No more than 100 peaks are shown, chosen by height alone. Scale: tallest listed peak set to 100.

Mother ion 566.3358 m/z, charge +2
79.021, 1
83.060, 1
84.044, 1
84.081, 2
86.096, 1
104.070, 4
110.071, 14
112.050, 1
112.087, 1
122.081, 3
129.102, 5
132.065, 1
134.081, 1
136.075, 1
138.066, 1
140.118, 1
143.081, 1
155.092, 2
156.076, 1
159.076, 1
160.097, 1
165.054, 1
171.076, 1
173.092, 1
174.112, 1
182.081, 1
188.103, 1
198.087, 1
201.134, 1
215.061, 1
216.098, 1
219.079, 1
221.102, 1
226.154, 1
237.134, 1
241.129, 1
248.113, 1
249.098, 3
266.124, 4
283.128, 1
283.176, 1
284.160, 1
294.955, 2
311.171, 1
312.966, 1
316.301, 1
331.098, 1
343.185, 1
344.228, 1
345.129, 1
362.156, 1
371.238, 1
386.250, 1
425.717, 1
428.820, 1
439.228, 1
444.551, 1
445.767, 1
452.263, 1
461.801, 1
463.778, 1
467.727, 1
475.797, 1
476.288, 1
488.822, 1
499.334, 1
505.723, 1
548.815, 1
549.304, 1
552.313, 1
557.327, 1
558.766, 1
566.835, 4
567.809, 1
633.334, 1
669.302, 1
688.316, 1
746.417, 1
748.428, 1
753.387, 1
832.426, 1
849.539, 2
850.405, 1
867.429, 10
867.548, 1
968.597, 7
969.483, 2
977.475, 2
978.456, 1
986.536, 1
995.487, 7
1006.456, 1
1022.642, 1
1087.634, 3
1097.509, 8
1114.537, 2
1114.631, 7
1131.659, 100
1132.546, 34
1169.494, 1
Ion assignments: 84.08 (immonium K-NH3); 86.10 (immonium L/I); 112.09 (immonium R-NH3); 136.08 (immonium Y); 182.08 (y1); 283.13 (y2); 386.25 (b3); 439.23 (y3); 475.80 (b8++); 499.33 (b4); 557.33 (p-H2O++); 633.33 (y5); 746.42 (y6); 849.54 (b7); 986.54 (y8-NH3); 1131.66 (p)
First choice: KTRIPPRTY 90%
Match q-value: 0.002
Protein: Kanadaptin (SLC4A1AP, Q9BWU0)
Organism: Homo sapiens

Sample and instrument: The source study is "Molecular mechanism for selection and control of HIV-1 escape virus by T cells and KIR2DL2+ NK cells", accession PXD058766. Organisms in this study: Homo sapiens and Human immunodeficiency virus 1. Sample conditions: strain: CD4.221-C*12:02; material: B lymphoblastoid cells; treatment: HIV-1 NL4-3 infection; genotype: virus wild type; time: 3 days post infection; extract: HLA class I peptides (W6/32 immunoprecipitation); fraction: even fraction pool. The peptides were not produced by a protease digestion step. The peptides were measured on Q Exactive HF.